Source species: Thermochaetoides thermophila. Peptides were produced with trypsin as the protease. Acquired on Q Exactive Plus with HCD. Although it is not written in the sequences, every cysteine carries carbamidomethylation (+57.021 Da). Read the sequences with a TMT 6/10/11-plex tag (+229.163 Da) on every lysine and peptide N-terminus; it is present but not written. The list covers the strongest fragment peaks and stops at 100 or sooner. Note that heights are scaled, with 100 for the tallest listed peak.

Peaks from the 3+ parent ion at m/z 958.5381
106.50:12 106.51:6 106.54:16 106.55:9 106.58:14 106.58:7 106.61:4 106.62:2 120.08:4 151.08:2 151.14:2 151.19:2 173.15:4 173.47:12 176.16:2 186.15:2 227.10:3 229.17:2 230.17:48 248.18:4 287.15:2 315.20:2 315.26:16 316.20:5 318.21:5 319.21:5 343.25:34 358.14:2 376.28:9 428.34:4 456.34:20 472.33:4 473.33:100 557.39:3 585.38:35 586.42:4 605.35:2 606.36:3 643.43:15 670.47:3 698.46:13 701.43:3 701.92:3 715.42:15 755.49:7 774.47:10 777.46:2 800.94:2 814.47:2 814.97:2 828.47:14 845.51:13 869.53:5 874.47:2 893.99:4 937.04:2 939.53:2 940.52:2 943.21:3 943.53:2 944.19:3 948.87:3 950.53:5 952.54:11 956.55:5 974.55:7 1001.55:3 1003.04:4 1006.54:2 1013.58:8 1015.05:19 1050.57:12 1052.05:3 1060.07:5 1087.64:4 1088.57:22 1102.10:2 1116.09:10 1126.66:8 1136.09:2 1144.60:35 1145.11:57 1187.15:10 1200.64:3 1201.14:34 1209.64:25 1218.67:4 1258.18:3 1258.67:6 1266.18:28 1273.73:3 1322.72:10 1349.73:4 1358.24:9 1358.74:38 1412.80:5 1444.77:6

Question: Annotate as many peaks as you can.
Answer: 473.33: y(2), 1145.11: y(19)^2, 230.17: intact tag, 585.38: b(3), 1144.60: b(19)^2, 1201.14: b(20)^2, 343.25: b(1), 1266.18: y(21)^2, 1209.64: y(20)^2, 1088.57: y(18)^2, 456.34: b(2), 1015.05: b(16)^2, 315.26: a(1), 643.43: y(4), 715.42: b(11)^2, 828.47: b(13)^2, 698.46: b(4), 845.51: y(6), 1050.57: b(17)^2, 952.54: precursor-H2O^3, 774.47: y(5), 1116.09: b(18)^2, 376.28: y(1), 1013.58: b(8), 1126.66: b(9), 974.55: y(7), 755.49: b(5), 1444.77: y(11), 950.53: b(15)^2, 1412.80: b(11)-NH3, 869.53: b(6), 1060.07: y(17)^2, 1003.04: y(16)^2, 1218.67: y(9), 893.99: b(14)^2, 120.08: immonium F, 428.34: a(2), 1087.64: y(8), 586.42: y(3), 557.39: a(3), 227.10: internal PE, 670.47: a(4), 1273.73: b(10), 1200.64: y(20)-H2O^2, 1136.09: b(19)-NH3^2, 358.14: internal PEM, 874.47: y(13)^2, 939.53: b(7)-NH3, 800.94: y(12)^2, 1006.54: b(16)-NH3^2

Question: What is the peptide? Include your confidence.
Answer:
1. LIEIGNSGIFRPEMLEAMGLPK | near certain

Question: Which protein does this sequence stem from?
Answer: Phenylalanine--tRNA ligase alpha subunit (CTHT_0027130, G0S6W7, Chaetomium thermophilum), residues 423 to 444.

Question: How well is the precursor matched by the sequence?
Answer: Taking 958.5393 as the calculated m/z, the error equals -1.2 ppm.

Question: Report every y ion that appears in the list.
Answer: y1, y2, y3, y4, y5, y6, y7, y8, y9, y11, y12, y13, y16, y17, y18, y19, y20 and y21.